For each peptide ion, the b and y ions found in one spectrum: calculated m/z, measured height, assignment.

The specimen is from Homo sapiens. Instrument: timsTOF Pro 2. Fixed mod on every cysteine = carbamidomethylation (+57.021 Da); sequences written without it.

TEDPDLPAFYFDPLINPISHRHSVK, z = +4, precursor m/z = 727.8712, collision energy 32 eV
231.098 54% "b2"
587.826 36% "y10^2+"
626.373 10% "y5"
644.368 44% "y11^2+"
671.288 44% "b6"
700.910 48% "y12^2+"
749.436 86% "y13^2+"
763.432 34% "y6"
768.341 5% "b7"
806.950 85% "y14^2+"
839.378 100% "b8"
880.484 70% "y15^2+"
962.015 47% "y16^2+"
986.447 65% "b9"
1035.550 36% "y17^2+"
1060.601 27% "y9"
1119.595 36% "y19^2+"
1149.510 60% "b10"

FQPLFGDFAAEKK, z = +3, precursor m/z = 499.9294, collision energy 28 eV
276.134 39% "b2"
404.250 44% "y3"
475.287 67% "y4"
506.759 55% "y9^2+"
546.325 63% "y5"
611.827 100% "y11^2+"
808.420 35% "y7"
865.441 45% "y8"
1012.510 36% "y9"
1125.594 38% "y10"

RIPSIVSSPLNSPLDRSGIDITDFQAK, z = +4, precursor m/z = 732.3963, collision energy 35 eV
270.192 28% "b2"
284.184 19% "b5^2+"
346.208 21% "y3"
454.277 20% "b4"
493.277 69% "y4"
567.361 74% "b5"
608.304 17% "y5"
626.356 34% "b12^2+"
666.430 9% "b6"
675.854 32% "y12^2+"
709.352 38% "y6"
733.368 27% "y13^2+"
753.462 45% "b7"
789.910 15% "y14^2+"
822.436 33% "y7"
838.436 100% "y15^2+"
840.494 67% "b8"
881.952 17% "y16^2+"
937.463 8% "y8"
938.974 53% "y17^2+"
939.016 39% "b18^2+"
995.516 25% "y18^2+"
995.558 12% "b19^2+"
1044.042 22% "y19^2+"
1050.631 15% "b10"
1053.071 26% "b20^2+"
1087.558 11% "y20^2+"
1131.074 23% "y21^2+"
1251.706 10% "b12"

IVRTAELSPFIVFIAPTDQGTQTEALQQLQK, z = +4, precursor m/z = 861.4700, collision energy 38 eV
322.690 35% "y5^2+"
379.232 33% "y6^2+"
388.255 24% "y3"
435.756 38% "b8^2+"
479.272 41% "y8^2+"
484.282 17% "b9^2+"
516.314 28% "y4"
541.346 30% "b5"
557.816 27% "b10^2+"
593.825 33% "y10^2+"
614.358 100% "b11^2+"
644.373 39% "y5"
663.893 53% "b12^2+"
670.388 26% "b6"
736.889 22% "y13^2+"
737.427 44% "b13^2+"
757.457 57% "y6"
783.472 16% "b7"
793.969 47% "b14^2+"
828.494 47% "y7"
829.487 16% "b15^2+"
844.926 29% "y15^2+"
870.504 42% "b8"
893.453 73% "y16^2+"
928.971 36% "y17^2+"
957.536 14% "y8"
985.513 53% "y18^2+"
1050.080 23% "b19^2+"
1058.584 29% "y9"
1059.047 70% "y19^2+"
1108.582 24% "y20^2+"
1114.625 19% "b10"
1129.115 16% "b21^2+"
1186.643 22% "y10"
1227.710 19% "b11"
1287.184 12% "y23^2+"
1287.690 12% "y11"
1326.778 10% "b12"
1344.712 9% "y12"
1473.846 12% "b13"
1657.968 11% "b15"
1665.391 3% "y30^2+"